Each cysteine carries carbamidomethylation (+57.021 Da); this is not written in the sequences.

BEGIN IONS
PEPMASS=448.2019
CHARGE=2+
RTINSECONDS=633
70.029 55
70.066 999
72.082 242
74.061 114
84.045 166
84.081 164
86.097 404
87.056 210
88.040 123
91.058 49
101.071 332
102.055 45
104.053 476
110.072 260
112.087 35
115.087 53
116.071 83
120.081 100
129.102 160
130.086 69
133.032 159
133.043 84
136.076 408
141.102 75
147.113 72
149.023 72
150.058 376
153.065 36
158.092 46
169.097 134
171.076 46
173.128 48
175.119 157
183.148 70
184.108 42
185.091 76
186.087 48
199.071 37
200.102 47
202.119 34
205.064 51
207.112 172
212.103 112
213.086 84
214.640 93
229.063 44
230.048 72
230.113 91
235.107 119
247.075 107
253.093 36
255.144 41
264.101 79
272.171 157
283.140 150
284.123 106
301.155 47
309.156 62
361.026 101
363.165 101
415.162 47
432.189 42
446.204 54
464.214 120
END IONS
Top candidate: YAQTPANM 98%
Elemental formula: C38H58N10O13S
Theoretical neutral mass: 894.3906 Da
Intensity explained: 49%
Bond coverage: 5 of 7
Matched peaks: 150.058 is y1+ +M, 264.101 is y2+ +N, 432.189 is y4+ +PA, 235.107 is b2+ +YA, 363.165 is b3+ +Q, 464.214 is b4+ +T, 247.075 is y2-NH3+, 415.162 is y4-NH3+, 446.204 is b4-H2O+, 207.112 is a2+, 283.140 is int PAN, 70.066 is imm(P), 74.061 is imm(T), 84.045 is imm(Q-NH3), 87.056 is imm(N), 101.071 is imm(Q), 104.053 is imm(M), 136.076 is imm(Y)

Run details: The sample material stems from Homo sapiens. The protein sample was treated with trypsin for digestion. These are HCD spectra acquired on Q Exactive.